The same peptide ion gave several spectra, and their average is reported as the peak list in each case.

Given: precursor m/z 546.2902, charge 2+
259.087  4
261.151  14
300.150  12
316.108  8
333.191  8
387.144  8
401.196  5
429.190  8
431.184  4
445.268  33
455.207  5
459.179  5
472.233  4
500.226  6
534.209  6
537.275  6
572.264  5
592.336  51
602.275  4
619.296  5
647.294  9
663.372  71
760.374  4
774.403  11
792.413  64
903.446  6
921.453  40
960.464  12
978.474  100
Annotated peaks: y3 +GGK (261.151); y5 +LA (445.268); y6 +F (592.336); y7 +A (663.372); y8 +E (792.413); y9 +E (921.453); y10 +G (978.474); b3 +LGE (300.150); b4 +E (429.190); b5 +A (500.226); b6 +F (647.294); b7 +L (760.374); y8-H2O (774.403); y9-H2O (903.446); y10-H2O (960.464); a4 (401.196); a5 (472.233); a6 (619.296); parent-H2O(2+) (537.275); int. EE (259.087); int. GEE (316.108); int. GEEA (387.144)
Best hit: LGEEAFLAGGK, 99%
Share of listed intensity explained: 93%; Stretches of unproven order: G9-K11

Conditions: Taxon: Zea mays. The data were collected using CID fragmentation.